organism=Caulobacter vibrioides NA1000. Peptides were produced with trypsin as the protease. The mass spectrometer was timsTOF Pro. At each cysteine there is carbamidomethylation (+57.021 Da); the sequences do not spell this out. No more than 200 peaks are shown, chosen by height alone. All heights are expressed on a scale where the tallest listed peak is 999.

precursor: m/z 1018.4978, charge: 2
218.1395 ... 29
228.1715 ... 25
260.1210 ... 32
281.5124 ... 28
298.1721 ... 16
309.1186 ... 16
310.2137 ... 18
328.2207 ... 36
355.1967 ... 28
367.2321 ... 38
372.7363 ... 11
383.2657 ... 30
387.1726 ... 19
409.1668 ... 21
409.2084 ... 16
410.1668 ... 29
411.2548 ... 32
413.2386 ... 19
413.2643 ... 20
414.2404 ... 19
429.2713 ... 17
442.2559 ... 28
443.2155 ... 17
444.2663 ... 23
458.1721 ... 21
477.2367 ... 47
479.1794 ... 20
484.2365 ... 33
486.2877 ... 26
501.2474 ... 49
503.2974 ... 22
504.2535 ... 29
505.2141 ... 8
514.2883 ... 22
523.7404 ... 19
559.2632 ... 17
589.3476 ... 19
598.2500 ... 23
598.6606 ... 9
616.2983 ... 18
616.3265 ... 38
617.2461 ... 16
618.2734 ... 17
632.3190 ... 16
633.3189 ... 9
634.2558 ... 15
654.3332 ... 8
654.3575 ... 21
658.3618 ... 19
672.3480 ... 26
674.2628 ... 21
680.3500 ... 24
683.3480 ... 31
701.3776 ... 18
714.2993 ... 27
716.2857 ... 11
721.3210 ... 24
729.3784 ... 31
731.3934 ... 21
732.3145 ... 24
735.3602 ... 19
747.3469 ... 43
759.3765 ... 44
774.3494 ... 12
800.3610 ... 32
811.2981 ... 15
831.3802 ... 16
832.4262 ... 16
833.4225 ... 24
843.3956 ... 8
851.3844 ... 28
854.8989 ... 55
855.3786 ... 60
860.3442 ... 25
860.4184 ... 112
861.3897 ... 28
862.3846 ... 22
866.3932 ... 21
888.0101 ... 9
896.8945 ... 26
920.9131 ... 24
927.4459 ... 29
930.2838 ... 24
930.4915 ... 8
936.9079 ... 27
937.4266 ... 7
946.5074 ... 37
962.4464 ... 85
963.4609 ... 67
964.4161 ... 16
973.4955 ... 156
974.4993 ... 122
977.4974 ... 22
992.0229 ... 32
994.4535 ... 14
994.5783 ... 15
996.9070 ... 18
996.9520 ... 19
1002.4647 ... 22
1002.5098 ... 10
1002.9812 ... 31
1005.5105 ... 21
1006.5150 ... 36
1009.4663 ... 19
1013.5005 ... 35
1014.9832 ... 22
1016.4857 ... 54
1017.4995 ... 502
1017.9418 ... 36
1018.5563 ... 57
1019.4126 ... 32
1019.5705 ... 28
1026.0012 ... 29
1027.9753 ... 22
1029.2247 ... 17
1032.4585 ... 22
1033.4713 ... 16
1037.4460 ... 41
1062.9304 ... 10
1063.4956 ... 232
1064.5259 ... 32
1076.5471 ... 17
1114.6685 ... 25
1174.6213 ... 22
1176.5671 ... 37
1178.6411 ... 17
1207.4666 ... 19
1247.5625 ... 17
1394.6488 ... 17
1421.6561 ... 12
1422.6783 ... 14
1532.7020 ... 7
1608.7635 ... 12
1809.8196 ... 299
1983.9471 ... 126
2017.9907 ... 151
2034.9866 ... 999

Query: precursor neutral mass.
From (m/z − 1.00728) × 2 we get 2034.981 Da.

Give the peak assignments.
632.32 [y6], 747.35 [y7 +D], 861.39 [y8 +N], 962.45 [y9 +T], 1063.50 [y10 +T], 1176.57 [y11 +I], 1421.66 [y14 +GGM], 854.90 [y17 2+ +TGE], 1809.82 [y18 +T], 328.22 [b3 +IIT], 429.27 [b4 +T], 486.29 [b5 +G], 672.35 [b7 +EG], 729.38 [b8 +G], 860.42 [b9 +M], 973.50 [b10 +I], 843.40 [y8-H2O], 523.74 [y10-NH3 2+], 1532.70 [y15-H2O], 896.89 [y18-NH3 2+], 310.21 [b3-H2O], 411.25 [b4-H2O], 654.36 [b7-H2O], 701.38 [a8], 832.43 [a9], 260.12 [internal TTG], 633.32 [y6 isotope], 974.50 [b10 isotope]

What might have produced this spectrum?
IITTGEGGMITTNDDDLAAK
Confidence: confident, 99%

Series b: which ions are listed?
b3, b4, b5, b7, b8, b9 and b10.

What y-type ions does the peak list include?
y6, y7, y8, y9, y10, y11, y14, y17 and y18.

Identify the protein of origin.
GDP-perosamine synthase (per, Q9A9H3), residues 187 to 206.

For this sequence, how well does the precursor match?
The calculated m/z equals 1018.4963; accordingly, the error equals +1.5 ppm.